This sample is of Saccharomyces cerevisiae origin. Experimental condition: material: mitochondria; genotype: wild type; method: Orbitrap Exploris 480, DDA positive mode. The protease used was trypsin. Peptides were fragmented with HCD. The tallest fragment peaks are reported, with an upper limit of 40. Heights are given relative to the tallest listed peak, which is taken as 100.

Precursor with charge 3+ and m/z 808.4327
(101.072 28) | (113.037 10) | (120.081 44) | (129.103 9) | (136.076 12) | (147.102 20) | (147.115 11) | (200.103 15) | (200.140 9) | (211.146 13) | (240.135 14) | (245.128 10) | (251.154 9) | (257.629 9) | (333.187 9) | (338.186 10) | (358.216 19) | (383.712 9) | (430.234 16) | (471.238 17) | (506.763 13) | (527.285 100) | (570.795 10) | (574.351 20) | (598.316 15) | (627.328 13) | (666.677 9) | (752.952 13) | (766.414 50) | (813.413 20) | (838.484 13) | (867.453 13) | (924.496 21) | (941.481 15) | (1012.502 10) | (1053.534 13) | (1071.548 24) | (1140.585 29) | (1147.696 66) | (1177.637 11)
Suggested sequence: IPESWTVQAQLVFGTPAAPPGEK
Confidence: 99%
Modified residues: none; Calculated monoisotopic mass: 2422.2533 Da; Bonds covered: 13 of 22; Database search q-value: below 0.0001; From protein: Putative nitroreductase HBN1 (HBN1, Q96VH4); Protein positions: 160-182; Protein's organism: Saccharomyces cerevisiae; Measured neutral mass: 2422.276 Da
Annotation:
(101.072 28) (immonium Q) | (113.037 10) (unknown) | (120.081 44) (immonium F) | (129.103 9) (y1-H2O) | (136.076 12) (unknown) | (147.102 20) (unknown) | (147.115 11) (y1) | (200.103 15) (internal-QA) | (200.140 9) (unknown) | (211.146 13) (b2) | (240.135 14) (internal-PAA) | (245.128 10) (unknown) | (251.154 9) (unknown) | (257.629 9) (unknown) | (333.187 9) (unknown) | (338.186 10) (unknown) | (358.216 19) (unknown) | (383.712 9) (y8²⁺) | (430.234 16) (y4) | (471.238 17) (unknown) | (506.763 13) (unknown) | (527.285 100) (y5) | (570.795 10) (unknown) | (574.351 20) (unknown) | (598.316 15) (y6) | (627.328 13) (unknown) | (666.677 9) (unknown) | (752.952 13) (unknown) | (766.414 50) (y8) | (813.413 20) (b7) | (838.484 13) (unknown) | (867.453 13) (y9) | (924.496 21) (y10) | (941.481 15) (b8) | (1012.502 10) (b9) | (1053.534 13) (y11-H2O) | (1071.548 24) (y11) | (1140.585 29) (b10) | (1147.696 66) (unknown) | (1177.637 11) (unknown)